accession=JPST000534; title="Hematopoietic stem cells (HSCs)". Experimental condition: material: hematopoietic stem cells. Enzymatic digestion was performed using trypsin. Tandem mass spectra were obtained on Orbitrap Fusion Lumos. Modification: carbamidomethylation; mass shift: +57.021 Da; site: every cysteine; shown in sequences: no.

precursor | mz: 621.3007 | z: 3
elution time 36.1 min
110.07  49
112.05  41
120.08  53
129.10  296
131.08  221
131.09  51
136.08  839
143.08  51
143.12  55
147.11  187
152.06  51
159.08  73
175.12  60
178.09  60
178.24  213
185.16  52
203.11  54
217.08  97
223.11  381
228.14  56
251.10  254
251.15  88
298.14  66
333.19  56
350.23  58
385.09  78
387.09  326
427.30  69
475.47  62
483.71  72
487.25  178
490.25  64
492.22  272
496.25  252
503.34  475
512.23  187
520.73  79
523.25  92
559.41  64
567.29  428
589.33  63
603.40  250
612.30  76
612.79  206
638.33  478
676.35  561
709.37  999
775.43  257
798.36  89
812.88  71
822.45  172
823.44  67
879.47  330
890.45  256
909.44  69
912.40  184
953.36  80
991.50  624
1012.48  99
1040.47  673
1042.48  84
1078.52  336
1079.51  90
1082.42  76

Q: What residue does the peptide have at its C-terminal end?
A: Arginine, symbol R.

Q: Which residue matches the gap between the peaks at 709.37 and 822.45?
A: The separation is 113.08, consistent with leucine or isoleucine (L/I) at residue mass 113.08.

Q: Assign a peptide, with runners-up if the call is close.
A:
1. HLVCSSGGNAGIAAAYSAR	probable, 90%

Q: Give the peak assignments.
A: 110.07 (imm(H)); 131.08 (internal SA-CO); 136.08 (imm(Y)); 143.08 (internal AA); 159.08 (internal SA); 175.12 (y1); 223.11 (internal YS-CO); 251.10 (internal YS); 251.15 (b2); 333.19 (y3); 483.71 (b10-NH3++); 492.22 (b10++); 496.25 (y4); 512.23 (b11-NH3++); 520.73 (b11++); 567.29 (y5); 612.79 (b13++); 638.33 (y6); 709.37 (y7); 798.36 (b8); 822.45 (y8); 879.47 (y9); 912.40 (b9); 1040.47 (b11)

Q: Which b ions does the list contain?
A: b2, b8, b9, b10, b11 and b13.

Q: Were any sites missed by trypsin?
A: Missed sites: 0.

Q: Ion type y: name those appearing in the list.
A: y1, y3, y4, y5, y6, y7, y8 and y9.

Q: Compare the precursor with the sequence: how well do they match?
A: The theoretical m/z is 621.3040, which gives an error of -5.3 ppm.